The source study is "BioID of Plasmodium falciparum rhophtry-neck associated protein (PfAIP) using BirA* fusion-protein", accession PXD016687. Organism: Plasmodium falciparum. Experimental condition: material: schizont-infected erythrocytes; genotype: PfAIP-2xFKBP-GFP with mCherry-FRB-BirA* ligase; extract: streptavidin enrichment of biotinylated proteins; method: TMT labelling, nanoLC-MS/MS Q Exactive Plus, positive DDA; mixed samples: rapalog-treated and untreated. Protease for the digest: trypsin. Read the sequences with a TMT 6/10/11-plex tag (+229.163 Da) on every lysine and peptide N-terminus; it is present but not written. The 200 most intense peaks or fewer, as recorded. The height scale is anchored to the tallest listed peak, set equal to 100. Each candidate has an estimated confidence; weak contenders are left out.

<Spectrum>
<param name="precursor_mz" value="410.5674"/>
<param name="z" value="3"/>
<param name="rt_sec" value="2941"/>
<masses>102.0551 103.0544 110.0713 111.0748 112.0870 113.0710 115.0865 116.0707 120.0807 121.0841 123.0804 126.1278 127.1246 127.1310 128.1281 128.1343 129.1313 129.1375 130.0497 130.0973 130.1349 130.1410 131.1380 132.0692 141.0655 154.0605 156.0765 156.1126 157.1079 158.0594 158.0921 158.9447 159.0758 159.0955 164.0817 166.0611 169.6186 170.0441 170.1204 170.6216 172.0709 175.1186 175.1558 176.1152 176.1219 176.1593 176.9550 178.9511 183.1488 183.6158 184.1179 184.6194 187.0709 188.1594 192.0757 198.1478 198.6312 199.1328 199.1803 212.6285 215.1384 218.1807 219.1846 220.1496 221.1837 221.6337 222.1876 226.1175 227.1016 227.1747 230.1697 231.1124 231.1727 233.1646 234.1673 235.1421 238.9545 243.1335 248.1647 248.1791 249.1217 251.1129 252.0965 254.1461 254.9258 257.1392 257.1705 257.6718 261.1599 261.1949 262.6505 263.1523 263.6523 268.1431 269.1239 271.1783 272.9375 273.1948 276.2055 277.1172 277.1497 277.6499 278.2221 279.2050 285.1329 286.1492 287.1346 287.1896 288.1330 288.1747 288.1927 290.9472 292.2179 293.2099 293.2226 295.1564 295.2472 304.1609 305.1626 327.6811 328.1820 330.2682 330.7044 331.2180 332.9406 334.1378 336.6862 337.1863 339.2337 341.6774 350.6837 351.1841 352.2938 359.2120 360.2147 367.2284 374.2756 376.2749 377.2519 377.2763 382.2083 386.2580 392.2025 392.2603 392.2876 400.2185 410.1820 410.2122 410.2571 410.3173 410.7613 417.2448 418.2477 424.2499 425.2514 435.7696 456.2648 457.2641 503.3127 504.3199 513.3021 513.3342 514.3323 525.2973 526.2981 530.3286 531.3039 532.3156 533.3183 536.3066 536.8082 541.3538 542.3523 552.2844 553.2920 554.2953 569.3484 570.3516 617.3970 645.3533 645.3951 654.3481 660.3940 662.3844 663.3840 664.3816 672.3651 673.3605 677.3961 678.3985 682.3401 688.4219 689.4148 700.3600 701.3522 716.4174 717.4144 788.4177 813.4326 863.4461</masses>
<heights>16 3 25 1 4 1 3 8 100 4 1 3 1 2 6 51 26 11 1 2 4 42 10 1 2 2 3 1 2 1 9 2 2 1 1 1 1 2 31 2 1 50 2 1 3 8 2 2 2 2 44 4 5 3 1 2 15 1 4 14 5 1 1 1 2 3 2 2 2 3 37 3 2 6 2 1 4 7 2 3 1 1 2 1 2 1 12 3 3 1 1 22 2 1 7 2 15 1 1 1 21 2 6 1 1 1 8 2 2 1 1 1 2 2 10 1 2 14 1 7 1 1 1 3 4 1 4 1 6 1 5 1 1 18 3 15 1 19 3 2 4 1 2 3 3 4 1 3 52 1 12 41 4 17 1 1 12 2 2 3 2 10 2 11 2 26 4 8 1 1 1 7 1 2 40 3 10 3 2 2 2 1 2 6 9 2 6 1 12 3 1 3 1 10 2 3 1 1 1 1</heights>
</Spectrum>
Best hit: HGEFLLER
Conf.: very strong
Other candidates: -
PTMs: only the fixed ones
Formula: C53[13C]4H89N14[15N]O15
Calculated mass: 1228.6767 Da
Cleavages seen: 7 of 7
Cleavage: one end was not made by the enzyme
Residues the ladder does not order: none
Peak assignments: [(102.0551, "immonium E"), (110.0713, "immonium H"), (111.0748, "immonium H+i"), (112.0870, "immonium R-NH3"), (120.0807, "immonium F"), (121.0841, "immonium F+i"), (126.1278, "reporter ion"), (127.1246, "reporter ion"), (127.1310, "reporter ion"), (128.1281, "reporter ion"), (128.1343, "reporter ion"), (129.1313, "reporter ion"), (129.1375, "reporter ion"), (130.1349, "reporter ion"), (130.1410, "reporter ion"), (131.1380, "reporter ion"), (157.1079, "y1-H2O"), (158.0921, "y1-NH3"), (159.0758, "internal GE-CO"), (159.0955, "y1-NH3+i"), (175.1186, "y1"), (176.1219, "y1+i"), (184.1179, "b1^2"), (184.6194, "b1^2+i"), (187.0709, "internal GE"), (199.1803, "internal LL-CO"), (212.6285, "b2^2"), (215.1384, "internal LE-CO"), (227.1747, "internal LL"), (230.1697, "cleaved tag"), (231.1727, "cleaved tag+i"), (233.1646, "internal FL-CO"), (234.1673, "internal FL-CO+i"), (243.1335, "internal LE"), (249.1217, "internal EF-CO"), (261.1599, "internal FL"), (268.1431, "b3-H2O^2"), (277.1172, "internal EF"), (277.1497, "b3^2"), (277.6499, "b3^2+i"), (286.1492, "y2-H2O"), (287.1346, "y2-NH3"), (304.1609, "y2"), (305.1626, "y2+i"), (334.1378, "internal GEF"), (339.2337, "a1"), (341.6774, "b4-H2O^2"), (350.6837, "b4^2"), (351.1841, "b4^2+i"), (367.2284, "b1"), (400.2185, "y3-NH3"), (417.2448, "y3"), (418.2477, "y3+i"), (424.2499, "b2"), (425.2514, "b2+i"), (513.3021, "y4-NH3"), (525.2973, "a3"), (526.2981, "a3+i"), (530.3286, "y4"), (553.2920, "b3"), (554.2953, "b3+i"), (672.3651, "a4"), (677.3961, "y5"), (678.3985, "y5+i"), (700.3600, "b4")]